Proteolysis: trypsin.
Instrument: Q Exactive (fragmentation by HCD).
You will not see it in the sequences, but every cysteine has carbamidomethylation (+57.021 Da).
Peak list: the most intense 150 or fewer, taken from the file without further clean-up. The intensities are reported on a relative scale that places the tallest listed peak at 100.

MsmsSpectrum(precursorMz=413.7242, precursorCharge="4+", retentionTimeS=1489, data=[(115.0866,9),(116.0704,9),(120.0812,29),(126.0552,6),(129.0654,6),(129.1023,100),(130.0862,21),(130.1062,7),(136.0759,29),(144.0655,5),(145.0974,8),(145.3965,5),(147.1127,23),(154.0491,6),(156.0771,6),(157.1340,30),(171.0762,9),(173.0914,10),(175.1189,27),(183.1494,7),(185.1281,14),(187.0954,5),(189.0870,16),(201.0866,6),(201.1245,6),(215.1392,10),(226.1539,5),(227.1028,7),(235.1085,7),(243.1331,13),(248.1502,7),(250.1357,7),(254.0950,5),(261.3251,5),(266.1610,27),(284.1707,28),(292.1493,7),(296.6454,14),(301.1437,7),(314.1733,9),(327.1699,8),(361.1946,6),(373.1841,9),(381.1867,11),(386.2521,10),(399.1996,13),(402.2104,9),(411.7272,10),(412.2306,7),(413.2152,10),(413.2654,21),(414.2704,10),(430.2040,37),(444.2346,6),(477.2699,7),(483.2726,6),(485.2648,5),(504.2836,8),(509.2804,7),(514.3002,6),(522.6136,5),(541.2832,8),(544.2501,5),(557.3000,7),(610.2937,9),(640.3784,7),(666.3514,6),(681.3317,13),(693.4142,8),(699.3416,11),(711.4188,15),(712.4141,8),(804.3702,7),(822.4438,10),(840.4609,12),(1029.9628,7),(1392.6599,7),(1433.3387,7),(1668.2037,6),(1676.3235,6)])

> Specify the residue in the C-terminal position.
That is lysine (K).

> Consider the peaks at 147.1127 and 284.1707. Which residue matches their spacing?
The gap equals 137.0580 and corresponds to histidine (H), which has a residue mass of 137.0589.

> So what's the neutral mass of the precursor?
A neutral mass of 1650.868 Da follows from (m/z − 1.00728) × 4.

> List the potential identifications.
SERGPTAIEAIKDHK (prob. 0.99)

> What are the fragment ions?
129.1023 (y1-H2O) | 130.0862 (y1-NH3) | 130.1062 (y1-H2O iso1) | 147.1127 (y1) | 187.0954 (b3 2+) | 189.0870 (a2) | 266.1610 (y2-H2O) | 284.1707 (y2) | 314.1733 (internal-AIE) | 373.1841 (b3) | 381.1867 (y3-H2O) | 399.1996 (y3) | 402.2104 (a4) | 411.7272 (y7-H2O 2+) | 412.2306 (internal-RGPT) | 430.2040 (b4) | 477.2699 (y8 2+) | 504.2836 (y9-NH3 2+) | 509.2804 (y4-H2O) | 610.2937 (b6-H2O) | 640.3784 (y5) | 681.3317 (b7-H2O) | 693.4142 (y6-H2O) | 699.3416 (b7) | 711.4188 (y6) | 822.4438 (y7-H2O) | 840.4609 (y7)

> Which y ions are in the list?
y1, y2, y3, y5, y6, y7 and y8.

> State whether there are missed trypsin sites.
2; cleavage was missed after R3 and K12.

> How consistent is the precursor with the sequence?
Theoretical m/z = 413.7245, thus error = -0.7 ppm.